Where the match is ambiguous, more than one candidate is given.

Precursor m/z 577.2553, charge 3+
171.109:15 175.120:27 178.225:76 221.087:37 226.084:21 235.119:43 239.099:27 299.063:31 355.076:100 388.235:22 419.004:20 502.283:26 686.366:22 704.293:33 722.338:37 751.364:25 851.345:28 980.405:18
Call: HPTVGDDEETM(ox)NNVR (0.90)
PTMs: oxidation on M11 | Mass error: +3.9 ppm | Bonds covered: 6 of 14 | Residues whose order the peaks leave open: H1-P2, T3-E8, T10-M11, N13-V14
Peak identities: 175.120 [y1], 388.235 [y3], 502.283 [y4], 235.119 [b2], 851.345 [b8], 980.405 [b9], 686.366 [y6-CH4SO], 704.293 [b7-H2O]

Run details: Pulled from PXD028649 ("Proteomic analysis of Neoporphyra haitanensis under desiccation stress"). The sample derives from Pyropia haitanensis. The sample: material: thalli; treatment: hydrated (control). Digestion protease: trypsin. Instrument: Orbitrap Fusion Lumos; fragmentation: HCD.